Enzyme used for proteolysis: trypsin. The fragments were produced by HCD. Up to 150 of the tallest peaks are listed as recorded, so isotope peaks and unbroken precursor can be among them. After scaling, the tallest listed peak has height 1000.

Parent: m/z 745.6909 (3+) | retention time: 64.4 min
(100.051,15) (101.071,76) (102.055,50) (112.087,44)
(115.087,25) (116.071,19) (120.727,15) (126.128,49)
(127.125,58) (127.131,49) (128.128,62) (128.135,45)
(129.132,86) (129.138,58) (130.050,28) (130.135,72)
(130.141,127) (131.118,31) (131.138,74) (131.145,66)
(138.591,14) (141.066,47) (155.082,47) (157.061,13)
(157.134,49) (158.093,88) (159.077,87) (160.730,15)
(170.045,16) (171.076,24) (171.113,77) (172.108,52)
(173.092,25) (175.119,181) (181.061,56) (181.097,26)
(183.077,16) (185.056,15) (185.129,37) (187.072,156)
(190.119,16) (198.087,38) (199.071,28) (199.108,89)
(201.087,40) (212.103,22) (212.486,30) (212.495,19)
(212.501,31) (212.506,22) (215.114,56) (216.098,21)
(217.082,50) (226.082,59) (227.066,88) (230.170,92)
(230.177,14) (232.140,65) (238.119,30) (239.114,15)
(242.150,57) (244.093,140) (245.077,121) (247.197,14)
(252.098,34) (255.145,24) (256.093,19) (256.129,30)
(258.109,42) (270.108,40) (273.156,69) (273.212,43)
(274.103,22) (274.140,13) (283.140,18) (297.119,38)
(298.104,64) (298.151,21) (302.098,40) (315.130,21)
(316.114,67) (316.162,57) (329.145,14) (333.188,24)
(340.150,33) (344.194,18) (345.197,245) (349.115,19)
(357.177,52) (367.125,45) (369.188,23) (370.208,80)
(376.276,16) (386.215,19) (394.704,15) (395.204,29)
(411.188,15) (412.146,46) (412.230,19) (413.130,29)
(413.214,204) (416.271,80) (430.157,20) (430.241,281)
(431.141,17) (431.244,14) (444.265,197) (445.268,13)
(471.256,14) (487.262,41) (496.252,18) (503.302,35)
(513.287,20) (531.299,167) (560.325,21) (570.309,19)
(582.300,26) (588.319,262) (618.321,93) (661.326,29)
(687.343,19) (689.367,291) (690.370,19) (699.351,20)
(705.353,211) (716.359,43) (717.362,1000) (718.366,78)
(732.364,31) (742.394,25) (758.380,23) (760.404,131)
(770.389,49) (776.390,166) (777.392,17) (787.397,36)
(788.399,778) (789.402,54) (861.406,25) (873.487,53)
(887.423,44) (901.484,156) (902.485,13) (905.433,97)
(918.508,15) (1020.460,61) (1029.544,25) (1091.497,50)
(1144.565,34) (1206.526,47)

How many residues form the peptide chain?
Residues: 20.

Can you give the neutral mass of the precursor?
Result 2234.051 Da; calc: (m/z − 1.00728) × 3.

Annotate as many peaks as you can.
175.119 is y1; 232.140 is y2; 333.188 is y3; 430.241 is y4; 618.321 is y6; 705.353 is y7; 776.390 is y8; 905.433 is y9; 1020.460 is y10; 1091.497 is y11; 1206.526 is y12; 345.197 is b1; 444.265 is b2; 531.299 is b3; 588.319 is b4; 717.362 is b5; 788.399 is b6; 901.484 is b7; 1029.544 is b8; 1144.565 is b9; 158.093 is y1-NH3; 215.114 is y2-NH3; 316.162 is y3-NH3; 412.230 is y4-H2O; 413.214 is y4-NH3; 687.343 is y7-H2O; 758.380 is y8-H2O; 887.423 is y9-H2O; 513.287 is b3-H2O; 570.309 is b4-H2O; 699.351 is b5-H2O; 770.389 is b6-H2O; 416.271 is a2; 503.302 is a3; 560.325 is a4; 689.367 is a5; 760.404 is a6; 873.487 is a7; 141.066 is AS-H2O internal; 157.134 is AL-CO internal; 159.077 is AS internal; 171.113 is TP-CO internal; 173.092 is EA-CO internal; 181.097 is TP-H2O internal; 183.077 is EA-H2O internal; 185.129 is AL internal; 187.072 is GE internal; 199.108 is TP internal; 201.087 is EA internal; 216.098 is QD-CO internal; 217.082 is DE-CO internal; 227.066 is DE-H2O internal; 238.119 is PTG-H2O internal; 242.150 is LQ internal; 244.093 is QD internal; 245.077 is DE internal; 256.093 is SGE-H2O internal; 256.129 is PTG internal; 258.109 is GEA internal; 274.103 is SGE internal; 298.104 is ADE-H2O internal; 302.098 is DAD internal; 315.130 is QDA internal; 316.114 is ADE internal; 357.177 is LQD internal; 430.157 is QDAD internal; 431.141 is DADE internal; 101.071 is imm. Q; 102.055 is imm. E; 112.087 is imm. R-NH3; 230.170 is intact tag; 126.128 is reporter ion; 127.125 is reporter ion; 127.131 is reporter ion; 128.128 is reporter ion; 128.135 is reporter ion; 129.132 is reporter ion; 129.138 is reporter ion; 130.135 is reporter ion; 130.141 is reporter ion; 131.138 is reporter ion; 131.145 is reporter ion; 431.244 is y4 13C; 445.268 is b2 13C; 690.370 is a5 13C; 718.366 is b5 13C; 777.392 is y8 13C; 789.402 is b6 13C; 902.485 is b7 13C

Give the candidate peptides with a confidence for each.
(tmt)-DVSGEALQDADEASSTPTGR
Confidence in the match: very high, 99%
Could also be: n/a

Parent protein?
Cytokine-like nuclear factor N-PAC (Ndf, Q8T079), residues 241 to 260.

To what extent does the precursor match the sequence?
+0.3 ppm, based on a calculated m/z of 745.6907.

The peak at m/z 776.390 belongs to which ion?
The peak at m/z 776.390 is y8: the last 8 residues (ASSTPTGR), charge 1+.